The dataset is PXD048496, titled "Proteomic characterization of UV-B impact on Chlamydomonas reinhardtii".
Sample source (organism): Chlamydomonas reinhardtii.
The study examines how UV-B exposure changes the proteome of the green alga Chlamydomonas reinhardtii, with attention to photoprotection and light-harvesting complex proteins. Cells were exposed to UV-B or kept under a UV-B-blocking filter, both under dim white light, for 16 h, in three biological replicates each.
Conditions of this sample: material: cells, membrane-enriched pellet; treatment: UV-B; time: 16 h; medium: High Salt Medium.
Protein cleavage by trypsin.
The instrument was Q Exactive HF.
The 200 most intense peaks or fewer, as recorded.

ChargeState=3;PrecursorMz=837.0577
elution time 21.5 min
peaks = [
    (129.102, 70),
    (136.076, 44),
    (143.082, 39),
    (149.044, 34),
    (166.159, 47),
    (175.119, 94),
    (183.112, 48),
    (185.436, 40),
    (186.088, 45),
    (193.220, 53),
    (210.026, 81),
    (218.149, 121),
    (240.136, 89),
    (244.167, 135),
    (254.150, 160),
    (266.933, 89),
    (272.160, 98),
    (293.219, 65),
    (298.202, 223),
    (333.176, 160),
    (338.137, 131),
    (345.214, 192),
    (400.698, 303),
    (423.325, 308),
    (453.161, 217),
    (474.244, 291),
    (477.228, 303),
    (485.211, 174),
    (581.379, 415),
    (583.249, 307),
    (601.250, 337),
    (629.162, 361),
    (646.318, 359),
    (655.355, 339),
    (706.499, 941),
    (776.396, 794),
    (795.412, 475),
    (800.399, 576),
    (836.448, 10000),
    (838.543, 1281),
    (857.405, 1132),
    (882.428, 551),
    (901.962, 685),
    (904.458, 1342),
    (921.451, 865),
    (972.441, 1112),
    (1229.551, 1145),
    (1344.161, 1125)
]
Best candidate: NQTADAPLAAAGGAADAADGPGGGGAADAK
Confidence in the match: probable
Molecular formula: C101H161N33O42 | Mass error: +1.4 ppm | Matched intensity: 22% | Backbone bonds with an ion: 9 of 29 | Protein: Protease Do-like PDZ domain-containing protein (CHLRE_13g579901v5, A0A2K3D0A8) | Precursor neutral mass: 2508.151 Da | Order taken from the database: N1-A6, P7-A9, A10-A15, D16-A18, P21-G22, G23-A27, A29-K30
Fragment assignments: 218.15: y2 | 333.18: y3 | 646.32: y8 | 800.40: y10 | 400.70: y10++ | 857.41: y11 | 972.44: y12 | 1229.55: y15 | 601.25: b6 | 882.43: b9 | 129.10: y1-H2O | 583.25: b6-H2O | 186.09: AGG internal